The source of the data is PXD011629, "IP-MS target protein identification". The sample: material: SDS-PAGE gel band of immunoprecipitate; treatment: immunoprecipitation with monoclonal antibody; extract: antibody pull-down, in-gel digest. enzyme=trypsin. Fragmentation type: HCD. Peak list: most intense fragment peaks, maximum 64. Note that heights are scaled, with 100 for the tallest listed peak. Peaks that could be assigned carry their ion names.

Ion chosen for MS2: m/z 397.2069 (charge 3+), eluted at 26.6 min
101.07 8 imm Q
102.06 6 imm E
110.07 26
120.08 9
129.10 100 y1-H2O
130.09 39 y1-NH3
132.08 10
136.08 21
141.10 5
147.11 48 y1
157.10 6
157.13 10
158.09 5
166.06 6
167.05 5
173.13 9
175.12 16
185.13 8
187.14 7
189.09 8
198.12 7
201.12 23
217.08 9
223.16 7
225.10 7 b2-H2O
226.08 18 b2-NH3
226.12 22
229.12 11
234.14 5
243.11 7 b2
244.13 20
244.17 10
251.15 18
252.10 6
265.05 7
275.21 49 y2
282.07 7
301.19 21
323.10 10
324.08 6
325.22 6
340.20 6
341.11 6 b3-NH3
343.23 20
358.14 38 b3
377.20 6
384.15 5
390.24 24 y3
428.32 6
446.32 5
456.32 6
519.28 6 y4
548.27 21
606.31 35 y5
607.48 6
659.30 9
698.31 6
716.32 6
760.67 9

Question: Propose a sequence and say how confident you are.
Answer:
#1 NQDLISEN[Deamidated]KK - confident, 98%

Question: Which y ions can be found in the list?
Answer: y1, y2, y3, y4 and y5.

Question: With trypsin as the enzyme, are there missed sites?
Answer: Missed sites: 1, after K9.

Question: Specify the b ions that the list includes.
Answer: b2 and b3.

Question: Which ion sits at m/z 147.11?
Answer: The peak at m/z 147.11 comes from y1, that is, the last residue (K), charge 1+.